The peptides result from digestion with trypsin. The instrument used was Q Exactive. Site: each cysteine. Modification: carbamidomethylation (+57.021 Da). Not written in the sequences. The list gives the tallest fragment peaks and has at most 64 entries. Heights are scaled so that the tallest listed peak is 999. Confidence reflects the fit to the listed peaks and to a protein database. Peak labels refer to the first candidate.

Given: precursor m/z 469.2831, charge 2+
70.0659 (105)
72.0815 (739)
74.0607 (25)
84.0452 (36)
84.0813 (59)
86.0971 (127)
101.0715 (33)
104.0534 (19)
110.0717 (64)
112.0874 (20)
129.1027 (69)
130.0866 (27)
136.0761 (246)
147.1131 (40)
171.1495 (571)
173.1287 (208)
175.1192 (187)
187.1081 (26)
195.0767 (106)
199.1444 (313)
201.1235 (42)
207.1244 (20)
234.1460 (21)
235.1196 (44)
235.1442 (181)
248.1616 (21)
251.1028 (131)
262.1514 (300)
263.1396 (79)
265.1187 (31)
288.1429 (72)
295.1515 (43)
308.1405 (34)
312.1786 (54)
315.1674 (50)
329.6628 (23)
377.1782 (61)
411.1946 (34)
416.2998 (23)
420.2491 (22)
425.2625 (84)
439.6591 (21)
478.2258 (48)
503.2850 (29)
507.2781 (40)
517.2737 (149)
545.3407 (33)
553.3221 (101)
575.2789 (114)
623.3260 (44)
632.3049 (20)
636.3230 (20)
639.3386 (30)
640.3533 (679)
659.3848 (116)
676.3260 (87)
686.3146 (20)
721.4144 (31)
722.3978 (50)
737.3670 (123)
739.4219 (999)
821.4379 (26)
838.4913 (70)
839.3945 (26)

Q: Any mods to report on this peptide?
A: Nope.

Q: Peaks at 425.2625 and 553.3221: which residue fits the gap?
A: Measured gap 128.0596 versus residue mass 128.0586: a match to glutamine (Q).

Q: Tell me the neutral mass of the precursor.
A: With 1.00728 as the proton mass, (m/z − 1.00728) × 2 = 936.552 Da.

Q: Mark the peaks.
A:
  175.12 y1 +R
  312.18 y2 +H
  425.26 y3 +I
  553.32 y4 +Q
  640.35 y5 +S
  739.42 y6 +V
  838.49 y7 +V
  199.14 b2 +VV
  295.15 y2-NH3
  623.33 y5-NH3
  721.41 y6-H2O
  722.40 y6-NH3
  171.15 a2
  187.11 internal VS
  315.17 internal VSQ
  72.08 V immonium
  84.05 Q-NH3 immonium
  86.10 L/I immonium
  101.07 Q immonium
  110.07 H immonium
  112.09 R-NH3 immonium

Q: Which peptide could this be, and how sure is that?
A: VVVSQIHR 0.99

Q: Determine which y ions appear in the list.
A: y1, y2, y3, y4, y5, y6 and y7.